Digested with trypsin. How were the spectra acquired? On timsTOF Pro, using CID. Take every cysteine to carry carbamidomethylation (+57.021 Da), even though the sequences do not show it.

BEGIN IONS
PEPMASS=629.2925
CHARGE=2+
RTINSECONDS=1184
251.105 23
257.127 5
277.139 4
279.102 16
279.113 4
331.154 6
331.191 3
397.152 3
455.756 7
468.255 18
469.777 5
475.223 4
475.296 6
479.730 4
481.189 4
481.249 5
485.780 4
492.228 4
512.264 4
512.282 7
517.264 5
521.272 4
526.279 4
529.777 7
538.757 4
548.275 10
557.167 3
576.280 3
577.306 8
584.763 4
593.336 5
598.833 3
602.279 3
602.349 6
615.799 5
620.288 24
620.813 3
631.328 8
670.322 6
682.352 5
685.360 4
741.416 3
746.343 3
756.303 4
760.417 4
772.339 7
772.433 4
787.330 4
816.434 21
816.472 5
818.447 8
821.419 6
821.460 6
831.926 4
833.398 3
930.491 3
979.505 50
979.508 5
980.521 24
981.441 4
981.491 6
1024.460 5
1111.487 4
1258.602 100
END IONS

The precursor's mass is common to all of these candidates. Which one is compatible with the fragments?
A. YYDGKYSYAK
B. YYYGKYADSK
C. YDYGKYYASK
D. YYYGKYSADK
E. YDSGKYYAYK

Candidate C: YDYGKYYASK.

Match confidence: 0.98
Explained peaks: 468.255: y_4 | 631.328: y_5 | 816.434: y_7 | 979.505: y_8 | 279.102: b_2 | 1024.460: b_8 | 1111.487: b_9 | 741.416: y_6-H2O | 481.249: y_8-H2O²⁺ | 538.757: y_9-H2O²⁺ | 772.339: b_6-H2O | 251.105: a_2 | 620.288: parent-H2O²⁺